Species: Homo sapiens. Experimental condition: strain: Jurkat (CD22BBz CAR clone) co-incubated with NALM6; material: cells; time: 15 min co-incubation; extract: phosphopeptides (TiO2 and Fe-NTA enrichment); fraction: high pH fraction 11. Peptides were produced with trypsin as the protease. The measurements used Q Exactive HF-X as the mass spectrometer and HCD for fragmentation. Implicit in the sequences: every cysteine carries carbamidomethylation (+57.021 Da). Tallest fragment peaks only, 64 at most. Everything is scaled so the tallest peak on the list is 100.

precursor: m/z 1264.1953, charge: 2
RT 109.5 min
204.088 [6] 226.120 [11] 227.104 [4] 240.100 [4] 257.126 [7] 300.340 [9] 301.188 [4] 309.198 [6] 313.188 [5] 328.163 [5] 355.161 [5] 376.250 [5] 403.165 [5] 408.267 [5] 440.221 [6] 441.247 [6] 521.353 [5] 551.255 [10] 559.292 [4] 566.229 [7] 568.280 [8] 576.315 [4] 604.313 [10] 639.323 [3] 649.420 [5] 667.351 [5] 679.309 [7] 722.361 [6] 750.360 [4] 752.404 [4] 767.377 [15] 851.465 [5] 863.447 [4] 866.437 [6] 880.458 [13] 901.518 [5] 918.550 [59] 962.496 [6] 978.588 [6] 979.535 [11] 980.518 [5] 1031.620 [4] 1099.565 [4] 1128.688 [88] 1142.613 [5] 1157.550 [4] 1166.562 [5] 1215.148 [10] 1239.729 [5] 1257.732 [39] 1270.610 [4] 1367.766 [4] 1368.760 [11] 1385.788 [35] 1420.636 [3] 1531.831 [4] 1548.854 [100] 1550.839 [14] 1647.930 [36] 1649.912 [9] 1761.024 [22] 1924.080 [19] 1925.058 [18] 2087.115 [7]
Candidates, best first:
#1 LAQQYYLVYQEPIPTAQLVQR[Label:13C(6)] (very high, 99%)
PTMs: a heavy SILAC label on R21; Formula: C111[13C]6H181N29O33; Precursor mass error: +7.2 ppm; Explained intensity: 74%; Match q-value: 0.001; Protein's organism: Homo sapiens; Observed mass: 2526.376 Da
Peak identities:
227.10: internal-EP
257.13: internal-QQ
309.20: y2
313.19: b3
328.16: internal-AQQ
355.16: internal-QEP
408.27: y3
440.22: internal-YYL
441.25: b4
521.35: y4
568.28: internal-QYYL
576.32: a5
604.31: b5
649.42: y5
750.36: b6-NH3
767.38: b6
880.46: b7
901.52: y8-NH3
918.55: y8
962.50: b8-NH3
979.54: b8
1128.69: y10
1239.73: y11-H2O
1257.73: y11
1367.77: y12-H2O
1368.76: y12-NH3
1385.79: y12
1531.83: y13-NH3
1548.85: y13
1647.93: y14
1761.02: y15
1924.08: y16
2087.12: y17